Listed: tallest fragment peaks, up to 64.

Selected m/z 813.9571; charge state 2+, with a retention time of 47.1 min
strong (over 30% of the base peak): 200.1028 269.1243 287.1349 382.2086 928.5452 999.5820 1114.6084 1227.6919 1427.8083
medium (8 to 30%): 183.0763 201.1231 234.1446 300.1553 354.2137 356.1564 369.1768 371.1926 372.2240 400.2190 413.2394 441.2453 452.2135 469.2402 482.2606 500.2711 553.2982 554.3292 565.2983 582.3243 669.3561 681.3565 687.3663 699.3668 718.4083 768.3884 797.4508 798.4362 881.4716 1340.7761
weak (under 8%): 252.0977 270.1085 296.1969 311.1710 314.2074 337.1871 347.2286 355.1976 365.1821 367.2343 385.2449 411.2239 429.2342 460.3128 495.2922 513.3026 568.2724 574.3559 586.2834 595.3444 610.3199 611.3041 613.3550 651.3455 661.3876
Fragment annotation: 234.1446 y2 | 347.2286 y3 | 460.3128 y4 | 574.3559 y5 | 661.3876 y6 | 718.4083 y7 | 928.5452 y9 | 999.5820 y10 | 1114.6084 y11 | 1227.6919 y12 | 1340.7761 y13 | 1427.8083 y14 | 200.1028 b2 | 287.1349 b3 | 400.2190 b4 | 513.3026 b5 | 699.3668 b7 | 797.4508 y8-H2O | 798.4362 y8-NH3 | 183.0763 b2-NH3 | 269.1243 b3-H2O | 270.1085 b3-NH3 | 382.2086 b4-H2O | 495.2922 b5-H2O | 610.3199 b6-H2O | 611.3041 b6-NH3 | 681.3565 b7-H2O | 372.2240 a4 | 201.1231 internal SI | 296.1969 internal SII-H2O | 300.1553 internal IDA | 314.2074 internal SII | 355.1976 internal LPGS | 356.1564 internal PGSN | 413.2394 internal IIDA | 429.2342 internal SIID | 469.2402 internal PGSNL | 582.3243 internal PGSNLL
Candidate peptides:
  AQSIIDALPGSNLLSK, probability 99%
Modified residues: none
Chemical formula: C71H123N19O24
Intensity explained: 80%
Bonds covered: 12 of 15
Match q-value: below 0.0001
Protein's organism: Chaetomium thermophilum

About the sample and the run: The sample was obtained from Thermochaetoides thermophila. Sample details: material: purified mitochondrial complex I. The peptides come from proteins digested with trypsin. The fragmentation method was HCD, and the measurements were made on Orbitrap Fusion Lumos.